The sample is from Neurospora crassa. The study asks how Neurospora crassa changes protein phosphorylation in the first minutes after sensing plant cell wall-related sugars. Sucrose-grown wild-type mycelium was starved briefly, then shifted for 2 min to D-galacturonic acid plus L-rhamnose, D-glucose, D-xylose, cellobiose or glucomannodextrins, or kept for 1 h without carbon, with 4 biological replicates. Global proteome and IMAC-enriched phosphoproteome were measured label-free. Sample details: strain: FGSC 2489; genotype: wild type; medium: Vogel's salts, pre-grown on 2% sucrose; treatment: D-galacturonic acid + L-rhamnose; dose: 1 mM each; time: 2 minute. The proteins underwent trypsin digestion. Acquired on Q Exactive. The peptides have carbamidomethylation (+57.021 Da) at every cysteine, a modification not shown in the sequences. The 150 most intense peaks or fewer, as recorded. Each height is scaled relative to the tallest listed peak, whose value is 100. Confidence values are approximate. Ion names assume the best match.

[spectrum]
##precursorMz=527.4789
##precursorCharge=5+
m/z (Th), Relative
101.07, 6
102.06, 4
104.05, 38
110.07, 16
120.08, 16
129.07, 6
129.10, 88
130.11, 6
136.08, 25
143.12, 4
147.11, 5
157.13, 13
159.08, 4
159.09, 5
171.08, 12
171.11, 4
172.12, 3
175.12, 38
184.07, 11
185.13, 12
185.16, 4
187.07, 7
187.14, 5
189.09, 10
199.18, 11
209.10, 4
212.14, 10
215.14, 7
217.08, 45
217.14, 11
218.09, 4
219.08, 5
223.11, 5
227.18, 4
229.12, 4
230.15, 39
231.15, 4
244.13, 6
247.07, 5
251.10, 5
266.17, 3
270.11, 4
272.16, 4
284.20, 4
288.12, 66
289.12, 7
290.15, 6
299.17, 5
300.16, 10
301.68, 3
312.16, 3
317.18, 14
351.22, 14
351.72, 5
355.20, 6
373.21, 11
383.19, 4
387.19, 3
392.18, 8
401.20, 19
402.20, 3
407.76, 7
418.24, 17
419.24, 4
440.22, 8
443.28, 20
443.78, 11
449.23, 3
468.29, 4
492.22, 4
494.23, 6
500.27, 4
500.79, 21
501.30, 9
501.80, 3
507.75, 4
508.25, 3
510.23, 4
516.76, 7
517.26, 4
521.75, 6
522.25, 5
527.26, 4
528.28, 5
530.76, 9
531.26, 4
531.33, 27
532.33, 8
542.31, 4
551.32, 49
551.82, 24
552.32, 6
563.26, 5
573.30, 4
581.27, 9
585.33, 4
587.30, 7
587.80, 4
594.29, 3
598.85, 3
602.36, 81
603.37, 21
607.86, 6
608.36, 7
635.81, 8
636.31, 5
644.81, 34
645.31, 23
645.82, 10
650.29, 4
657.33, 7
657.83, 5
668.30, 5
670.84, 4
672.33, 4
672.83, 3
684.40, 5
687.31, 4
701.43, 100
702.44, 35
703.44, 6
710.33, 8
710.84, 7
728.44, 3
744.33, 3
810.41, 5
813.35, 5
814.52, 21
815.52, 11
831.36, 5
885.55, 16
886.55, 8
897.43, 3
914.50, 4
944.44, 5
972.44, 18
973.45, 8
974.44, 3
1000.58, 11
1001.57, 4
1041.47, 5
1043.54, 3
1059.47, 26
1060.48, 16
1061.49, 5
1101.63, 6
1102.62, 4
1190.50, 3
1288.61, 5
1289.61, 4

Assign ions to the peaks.
y1 at 175.12, y2 at 290.15, y3 at 418.24, y4 at 531.33, y4++ at 266.17, y5 at 602.36, y5++ at 301.68, y6 at 701.43, y6++ at 351.22, y7 at 814.52, y7++ at 407.76, y8 at 885.55, y8++ at 443.28, y9 at 1000.58, y9++ at 500.79, y10 at 1101.63, y10++ at 551.32, y11++ at 607.86, b2 at 230.15, b3 at 317.18, b3++ at 159.09, b8 at 810.41, b9++ at 449.23, b10++ at 530.76, b11++ at 587.30, b12 at 1288.61, b12++ at 644.81, b13++ at 710.33, y5-NH3 at 585.33, y6-NH3 at 684.40, y10-H2O++ at 542.31, y11-H2O++ at 598.85, b2-H2O at 212.14, b3-H2O at 299.17, b3-NH3 at 300.16, b9-H2O++ at 440.22, b10-H2O++ at 521.75, b12-H2O++ at 635.81, int(VA-CO) at 143.12, int(AI-CO) at 157.13, int(AS) at 159.08, int(ST-H2O) at 171.08, int(VA) at 171.11, int(AI) at 185.13, int(DA) at 187.07, int(IT-CO) at 187.14, int(ST) at 189.09, int(HA) at 209.10, int(IT) at 215.14, int(TD) at 217.08, int(DM-CO) at 219.08, int(SY-CO) at 223.11, int(LD) at 229.12, int(KD) at 244.13, int(DM) at 247.07, int(SY) at 251.10, int(TDA-H2O) at 270.11, int(AIV) at 284.20, int(TDA) at 288.12, int(YLD) at 392.18, int(ITDA) at 401.20, int(PSTHA) at 494.23, int(PSTHAS) at 581.27, immonium M at 104.05, immonium H at 110.07, immonium Y at 136.08, int(TD) isotope at 218.09, b2 isotope at 231.15, int(TDA) isotope at 289.12, y6++ isotope at 351.72, int(ITDA) isotope at 402.20, y3 isotope at 419.24, y8++ isotope at 443.78, y9++ isotope at 501.30, y9++ 2nd isotope at 501.80, b10-H2O++ isotope at 522.25, b10++ isotope at 531.26, y4 isotope at 532.33, y10++ isotope at 551.82, y10++ 2nd isotope at 552.32, b11++ isotope at 587.80, y5 isotope at 603.37, y11++ isotope at 608.36, b12-H2O++ isotope at 636.31, b12++ isotope at 645.31, b12++ 2nd isotope at 645.82, y6 isotope at 702.44, y6 2nd isotope at 703.44, b13++ isotope at 710.84, y7 isotope at 815.52, y8 isotope at 886.55, b12 isotope at 1289.61

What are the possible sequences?
TKSPSTHASYLDMITDAIVALKDR
Assignment confidence: 99%